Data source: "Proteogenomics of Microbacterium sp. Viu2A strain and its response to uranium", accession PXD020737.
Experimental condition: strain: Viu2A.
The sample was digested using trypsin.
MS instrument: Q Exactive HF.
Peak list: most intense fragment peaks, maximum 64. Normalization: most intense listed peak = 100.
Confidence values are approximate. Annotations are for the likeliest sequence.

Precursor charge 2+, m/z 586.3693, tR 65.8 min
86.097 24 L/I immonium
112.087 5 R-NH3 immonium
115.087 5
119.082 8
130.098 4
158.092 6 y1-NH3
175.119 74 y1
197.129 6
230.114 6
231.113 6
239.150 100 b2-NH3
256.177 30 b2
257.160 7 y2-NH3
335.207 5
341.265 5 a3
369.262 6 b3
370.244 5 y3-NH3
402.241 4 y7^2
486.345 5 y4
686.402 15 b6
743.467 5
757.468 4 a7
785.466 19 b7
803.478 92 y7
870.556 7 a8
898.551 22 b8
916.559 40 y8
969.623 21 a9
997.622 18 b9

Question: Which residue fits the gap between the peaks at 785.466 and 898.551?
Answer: Subtraction gives 113.085, which matches the residue mass of leucine or isoleucine (L/I) (113.084).

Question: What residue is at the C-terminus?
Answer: Arginine, R.

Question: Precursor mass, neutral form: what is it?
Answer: 1170.724 Da. Working: subtract the proton mass 1.00728 from the m/z, then multiply by 2.

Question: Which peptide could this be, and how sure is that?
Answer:
1. VRIPGYVLVR (high)

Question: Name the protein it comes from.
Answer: Transcription termination/antitermination protein NusG (nusG, A0A2T7WZ30, Microbacterium testaceum), residues 238 to 247; the same sequence is also encoded elsewhere (other genes: 1).

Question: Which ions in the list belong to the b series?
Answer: b2, b3, b6, b7, b8 and b9.

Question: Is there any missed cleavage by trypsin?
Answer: 1, C-terminal to R2.

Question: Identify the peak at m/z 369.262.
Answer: That's b3 at m/z 369.262, in other words the first 3 residues (VRI), charge 1+.